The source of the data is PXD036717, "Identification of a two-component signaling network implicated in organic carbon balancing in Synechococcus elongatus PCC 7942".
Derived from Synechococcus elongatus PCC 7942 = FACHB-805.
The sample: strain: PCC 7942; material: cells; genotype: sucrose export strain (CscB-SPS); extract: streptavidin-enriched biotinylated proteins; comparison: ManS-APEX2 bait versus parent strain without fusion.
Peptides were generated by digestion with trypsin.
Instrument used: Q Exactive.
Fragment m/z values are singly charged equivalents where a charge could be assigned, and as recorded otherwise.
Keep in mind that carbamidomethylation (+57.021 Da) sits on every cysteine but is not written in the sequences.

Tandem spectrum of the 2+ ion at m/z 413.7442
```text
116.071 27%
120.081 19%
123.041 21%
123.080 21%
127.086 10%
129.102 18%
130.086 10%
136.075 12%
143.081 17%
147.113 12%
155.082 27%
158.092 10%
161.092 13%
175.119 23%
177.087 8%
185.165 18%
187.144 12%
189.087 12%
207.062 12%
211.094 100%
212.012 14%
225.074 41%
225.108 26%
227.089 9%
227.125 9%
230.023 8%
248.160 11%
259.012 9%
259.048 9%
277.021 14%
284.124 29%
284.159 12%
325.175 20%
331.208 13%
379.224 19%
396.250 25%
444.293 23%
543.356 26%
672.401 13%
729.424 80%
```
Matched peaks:
175.119,y1 +R
331.208,y3 +GV
444.293,y4 +I
543.356,y5 +V
672.401,y6 +E
729.424,y7 +G
155.082,b2 +PG
284.124,b3 +E
158.092,y1-NH3
127.086,a2
ID: PGEVIGVR (near certain, 99%)
Modified residues: none | Chemical formula: C36H63N11O11 | Calculated mass: 825.4709 Da | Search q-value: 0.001 | Protein: Small ribosomal subunit protein uS4 (rpsD, Q31N52) | Protein's organism: Synechococcus elongatus | Measured neutral mass: 825.474 Da